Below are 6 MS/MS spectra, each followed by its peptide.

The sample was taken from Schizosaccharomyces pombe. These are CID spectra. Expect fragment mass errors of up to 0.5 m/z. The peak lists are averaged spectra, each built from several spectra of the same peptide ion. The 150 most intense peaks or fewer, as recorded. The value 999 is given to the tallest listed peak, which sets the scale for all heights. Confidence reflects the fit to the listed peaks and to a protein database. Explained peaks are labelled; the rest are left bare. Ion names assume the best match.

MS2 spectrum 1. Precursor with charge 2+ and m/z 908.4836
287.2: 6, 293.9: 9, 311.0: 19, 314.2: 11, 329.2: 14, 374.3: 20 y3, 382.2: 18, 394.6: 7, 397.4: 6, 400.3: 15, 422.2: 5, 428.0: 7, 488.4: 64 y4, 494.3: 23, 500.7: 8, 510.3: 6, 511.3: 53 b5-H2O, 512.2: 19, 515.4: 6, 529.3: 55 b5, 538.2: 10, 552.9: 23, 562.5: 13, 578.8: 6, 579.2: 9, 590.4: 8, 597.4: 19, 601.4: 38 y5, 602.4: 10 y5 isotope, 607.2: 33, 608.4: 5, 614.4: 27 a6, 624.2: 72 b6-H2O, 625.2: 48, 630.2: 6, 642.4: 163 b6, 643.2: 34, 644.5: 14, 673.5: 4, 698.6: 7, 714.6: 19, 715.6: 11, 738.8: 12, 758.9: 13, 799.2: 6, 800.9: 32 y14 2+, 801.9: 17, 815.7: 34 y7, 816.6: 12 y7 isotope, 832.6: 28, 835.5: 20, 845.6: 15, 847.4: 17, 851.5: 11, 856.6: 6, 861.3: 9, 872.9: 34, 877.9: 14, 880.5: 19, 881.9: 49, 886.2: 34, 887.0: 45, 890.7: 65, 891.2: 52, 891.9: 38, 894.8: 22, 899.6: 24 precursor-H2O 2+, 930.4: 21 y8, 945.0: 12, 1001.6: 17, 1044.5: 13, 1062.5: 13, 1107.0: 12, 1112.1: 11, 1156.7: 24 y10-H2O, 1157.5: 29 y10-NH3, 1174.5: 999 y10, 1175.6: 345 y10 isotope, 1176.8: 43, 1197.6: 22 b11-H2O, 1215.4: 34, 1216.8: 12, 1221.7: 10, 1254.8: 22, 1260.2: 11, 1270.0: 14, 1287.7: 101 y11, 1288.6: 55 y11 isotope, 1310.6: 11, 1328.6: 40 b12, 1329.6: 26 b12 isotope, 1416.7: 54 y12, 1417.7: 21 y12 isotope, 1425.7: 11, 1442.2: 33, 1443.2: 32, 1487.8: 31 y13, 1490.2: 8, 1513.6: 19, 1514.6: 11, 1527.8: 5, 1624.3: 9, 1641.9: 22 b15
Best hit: SQLAEIPFDTLLNAQR
Probability: 0.99
Runners-up: none in contention
Calculated mass: 1814.9527 Da | Species: Schizosaccharomyces pombe

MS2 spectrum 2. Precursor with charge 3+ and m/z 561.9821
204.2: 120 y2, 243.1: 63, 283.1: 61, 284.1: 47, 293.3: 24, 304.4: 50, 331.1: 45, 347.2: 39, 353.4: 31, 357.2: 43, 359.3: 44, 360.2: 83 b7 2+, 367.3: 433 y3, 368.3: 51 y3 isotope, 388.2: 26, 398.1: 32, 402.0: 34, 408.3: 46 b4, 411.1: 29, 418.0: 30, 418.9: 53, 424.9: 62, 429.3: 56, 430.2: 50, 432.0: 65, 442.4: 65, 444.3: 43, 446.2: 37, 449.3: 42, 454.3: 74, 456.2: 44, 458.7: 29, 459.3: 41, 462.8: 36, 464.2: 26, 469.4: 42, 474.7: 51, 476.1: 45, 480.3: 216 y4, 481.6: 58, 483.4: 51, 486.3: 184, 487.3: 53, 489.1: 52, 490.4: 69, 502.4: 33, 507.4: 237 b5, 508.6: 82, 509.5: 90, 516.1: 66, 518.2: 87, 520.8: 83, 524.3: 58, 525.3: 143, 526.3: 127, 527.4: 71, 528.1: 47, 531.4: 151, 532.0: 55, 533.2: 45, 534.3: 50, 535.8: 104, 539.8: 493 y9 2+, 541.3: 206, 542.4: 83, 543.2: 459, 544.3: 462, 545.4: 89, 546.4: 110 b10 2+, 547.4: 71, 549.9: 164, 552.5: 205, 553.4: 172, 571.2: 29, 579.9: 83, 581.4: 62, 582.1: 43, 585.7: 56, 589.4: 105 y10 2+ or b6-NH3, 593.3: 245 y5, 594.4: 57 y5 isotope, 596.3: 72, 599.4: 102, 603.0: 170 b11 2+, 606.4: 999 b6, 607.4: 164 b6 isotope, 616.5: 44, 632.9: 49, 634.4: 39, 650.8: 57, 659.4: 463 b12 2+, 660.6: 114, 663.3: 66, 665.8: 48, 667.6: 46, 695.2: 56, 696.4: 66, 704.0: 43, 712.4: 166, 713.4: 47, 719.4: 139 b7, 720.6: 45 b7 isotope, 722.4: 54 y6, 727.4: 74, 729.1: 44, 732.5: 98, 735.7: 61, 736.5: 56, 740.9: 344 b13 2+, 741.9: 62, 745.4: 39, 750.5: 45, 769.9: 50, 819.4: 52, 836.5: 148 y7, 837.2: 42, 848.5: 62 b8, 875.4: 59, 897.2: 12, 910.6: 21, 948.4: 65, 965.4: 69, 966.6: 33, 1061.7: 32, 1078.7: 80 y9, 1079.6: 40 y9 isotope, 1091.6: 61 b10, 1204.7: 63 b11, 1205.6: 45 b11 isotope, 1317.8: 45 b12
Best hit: PNPVVVLENEILYGK
Probability: 0.99
Runners-up: none in contention
Calculated mass: 1682.9243 Da | Species: Schizosaccharomyces pombe

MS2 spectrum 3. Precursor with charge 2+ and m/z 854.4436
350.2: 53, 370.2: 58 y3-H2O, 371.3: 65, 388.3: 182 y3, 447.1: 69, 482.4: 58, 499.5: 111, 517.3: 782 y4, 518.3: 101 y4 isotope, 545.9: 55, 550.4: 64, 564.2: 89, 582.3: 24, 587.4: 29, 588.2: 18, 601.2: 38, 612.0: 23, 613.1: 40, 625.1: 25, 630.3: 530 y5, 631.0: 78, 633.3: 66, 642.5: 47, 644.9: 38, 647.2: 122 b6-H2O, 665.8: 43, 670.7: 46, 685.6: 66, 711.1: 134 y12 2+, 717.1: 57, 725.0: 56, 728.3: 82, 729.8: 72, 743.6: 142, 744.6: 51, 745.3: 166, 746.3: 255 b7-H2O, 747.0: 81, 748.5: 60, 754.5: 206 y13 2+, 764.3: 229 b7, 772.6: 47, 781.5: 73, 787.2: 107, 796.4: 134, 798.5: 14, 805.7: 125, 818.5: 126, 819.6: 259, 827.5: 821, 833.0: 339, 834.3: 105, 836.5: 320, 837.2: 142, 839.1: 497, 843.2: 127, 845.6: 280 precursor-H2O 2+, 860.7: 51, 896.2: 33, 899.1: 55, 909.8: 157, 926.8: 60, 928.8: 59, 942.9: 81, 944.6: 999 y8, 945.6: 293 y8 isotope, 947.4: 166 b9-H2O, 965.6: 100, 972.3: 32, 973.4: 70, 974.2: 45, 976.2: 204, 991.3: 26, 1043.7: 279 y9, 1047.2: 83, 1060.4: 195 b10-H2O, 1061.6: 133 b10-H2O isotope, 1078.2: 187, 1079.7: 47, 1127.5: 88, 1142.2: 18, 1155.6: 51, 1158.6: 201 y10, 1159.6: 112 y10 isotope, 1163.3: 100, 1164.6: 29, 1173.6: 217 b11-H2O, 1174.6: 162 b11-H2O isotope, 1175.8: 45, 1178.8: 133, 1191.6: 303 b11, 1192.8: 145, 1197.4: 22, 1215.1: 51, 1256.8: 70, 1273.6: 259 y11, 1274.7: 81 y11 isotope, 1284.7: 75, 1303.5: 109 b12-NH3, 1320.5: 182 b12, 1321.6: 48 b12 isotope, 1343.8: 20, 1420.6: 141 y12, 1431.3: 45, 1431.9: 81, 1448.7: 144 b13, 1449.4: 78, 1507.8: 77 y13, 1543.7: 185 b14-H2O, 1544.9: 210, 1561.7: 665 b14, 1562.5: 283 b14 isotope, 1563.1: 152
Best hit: SLSFDDVSNLIEQIK
Probability: 0.99
Runners-up: none in contention
Calculated mass: 1706.8727 Da | Species: Schizosaccharomyces pombe

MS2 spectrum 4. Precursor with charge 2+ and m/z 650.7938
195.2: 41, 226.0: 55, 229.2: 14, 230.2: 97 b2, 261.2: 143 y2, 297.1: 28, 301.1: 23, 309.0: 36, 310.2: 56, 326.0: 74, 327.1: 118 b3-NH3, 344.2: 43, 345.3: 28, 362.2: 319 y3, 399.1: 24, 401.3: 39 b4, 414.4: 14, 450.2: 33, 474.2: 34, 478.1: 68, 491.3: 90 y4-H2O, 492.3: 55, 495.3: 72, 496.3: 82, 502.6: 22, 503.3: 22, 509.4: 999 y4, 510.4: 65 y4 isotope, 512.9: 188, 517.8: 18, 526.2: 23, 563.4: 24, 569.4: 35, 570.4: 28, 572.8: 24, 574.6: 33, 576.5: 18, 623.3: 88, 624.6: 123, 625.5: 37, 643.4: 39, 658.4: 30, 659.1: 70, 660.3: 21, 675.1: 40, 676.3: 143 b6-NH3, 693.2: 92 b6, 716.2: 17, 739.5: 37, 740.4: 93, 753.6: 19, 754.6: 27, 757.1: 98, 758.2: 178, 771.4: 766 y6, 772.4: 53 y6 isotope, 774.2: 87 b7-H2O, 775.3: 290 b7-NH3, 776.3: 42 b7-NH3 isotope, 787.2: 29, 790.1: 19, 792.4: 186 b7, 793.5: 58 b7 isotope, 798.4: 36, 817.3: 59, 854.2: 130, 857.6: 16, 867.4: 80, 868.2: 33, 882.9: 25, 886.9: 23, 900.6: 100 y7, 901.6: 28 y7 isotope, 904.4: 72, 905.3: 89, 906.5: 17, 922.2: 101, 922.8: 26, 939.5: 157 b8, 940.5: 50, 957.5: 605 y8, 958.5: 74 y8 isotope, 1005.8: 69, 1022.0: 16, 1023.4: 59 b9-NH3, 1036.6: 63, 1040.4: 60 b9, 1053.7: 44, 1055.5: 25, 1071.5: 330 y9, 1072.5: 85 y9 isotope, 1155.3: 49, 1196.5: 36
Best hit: NDNGEYVFTNK
Probability: 0.99
Runners-up: none in contention
Calculated mass: 1299.5731 Da | Species: Schizosaccharomyces pombe

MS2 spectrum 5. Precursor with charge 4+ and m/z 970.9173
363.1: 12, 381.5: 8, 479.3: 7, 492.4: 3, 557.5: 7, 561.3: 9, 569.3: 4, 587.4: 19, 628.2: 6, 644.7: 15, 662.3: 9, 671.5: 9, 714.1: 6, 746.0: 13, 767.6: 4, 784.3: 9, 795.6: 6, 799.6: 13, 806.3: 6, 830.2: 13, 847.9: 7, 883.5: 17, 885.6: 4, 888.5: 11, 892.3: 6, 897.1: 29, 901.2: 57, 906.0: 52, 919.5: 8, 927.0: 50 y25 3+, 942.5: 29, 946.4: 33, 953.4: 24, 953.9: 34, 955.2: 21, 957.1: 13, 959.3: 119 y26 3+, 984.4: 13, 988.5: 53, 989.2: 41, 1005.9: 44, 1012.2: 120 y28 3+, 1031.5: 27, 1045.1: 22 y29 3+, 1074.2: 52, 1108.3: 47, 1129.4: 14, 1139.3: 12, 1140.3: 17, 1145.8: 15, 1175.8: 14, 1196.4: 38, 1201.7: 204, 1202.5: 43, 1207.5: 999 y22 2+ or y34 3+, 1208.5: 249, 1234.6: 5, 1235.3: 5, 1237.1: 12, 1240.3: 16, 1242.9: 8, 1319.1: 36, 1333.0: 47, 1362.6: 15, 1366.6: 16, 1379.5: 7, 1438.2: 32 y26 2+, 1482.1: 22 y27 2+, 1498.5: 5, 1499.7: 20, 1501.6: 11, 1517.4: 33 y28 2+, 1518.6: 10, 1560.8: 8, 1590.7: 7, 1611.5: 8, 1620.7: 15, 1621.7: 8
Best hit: NM(+15.99)PSDTSVASPDYSHSQSSSPIANYQESGNSEEPHK
Probability: 0.90
Runners-up: none in contention
Calculated mass: 3879.6402 Da | Species: Schizosaccharomyces pombe

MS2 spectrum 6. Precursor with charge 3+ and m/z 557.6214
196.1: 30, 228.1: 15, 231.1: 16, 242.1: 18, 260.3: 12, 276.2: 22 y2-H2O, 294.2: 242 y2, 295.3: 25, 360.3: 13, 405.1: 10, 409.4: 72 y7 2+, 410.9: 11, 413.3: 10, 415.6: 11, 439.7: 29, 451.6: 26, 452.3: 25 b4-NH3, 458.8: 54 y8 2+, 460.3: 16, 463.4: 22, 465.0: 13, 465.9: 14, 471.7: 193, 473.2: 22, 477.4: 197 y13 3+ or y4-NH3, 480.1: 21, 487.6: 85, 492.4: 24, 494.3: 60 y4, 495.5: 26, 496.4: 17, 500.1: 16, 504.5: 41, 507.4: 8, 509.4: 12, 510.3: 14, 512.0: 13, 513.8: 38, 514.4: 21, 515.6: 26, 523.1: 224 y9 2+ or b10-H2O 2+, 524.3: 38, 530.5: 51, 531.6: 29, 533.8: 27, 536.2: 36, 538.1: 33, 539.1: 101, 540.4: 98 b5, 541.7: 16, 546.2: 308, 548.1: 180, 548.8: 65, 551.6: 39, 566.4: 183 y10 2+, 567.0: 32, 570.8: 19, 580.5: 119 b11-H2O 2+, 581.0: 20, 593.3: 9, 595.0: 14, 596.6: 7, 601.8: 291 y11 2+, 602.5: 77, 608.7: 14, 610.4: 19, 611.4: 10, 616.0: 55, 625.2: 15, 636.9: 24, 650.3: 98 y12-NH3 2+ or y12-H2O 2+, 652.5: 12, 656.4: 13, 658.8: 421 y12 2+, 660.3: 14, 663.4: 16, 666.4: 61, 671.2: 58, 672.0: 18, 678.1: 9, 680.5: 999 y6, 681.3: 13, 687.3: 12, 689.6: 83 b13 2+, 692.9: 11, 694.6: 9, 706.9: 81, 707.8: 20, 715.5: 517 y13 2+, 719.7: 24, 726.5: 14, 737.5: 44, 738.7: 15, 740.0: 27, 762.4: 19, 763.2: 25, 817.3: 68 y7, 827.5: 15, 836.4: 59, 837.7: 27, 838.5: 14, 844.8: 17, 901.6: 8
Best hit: QILNASQVHADAEFK
Probability: 0.99
Runners-up: none in contention
Calculated mass: 1669.8424 Da | Species: Schizosaccharomyces pombe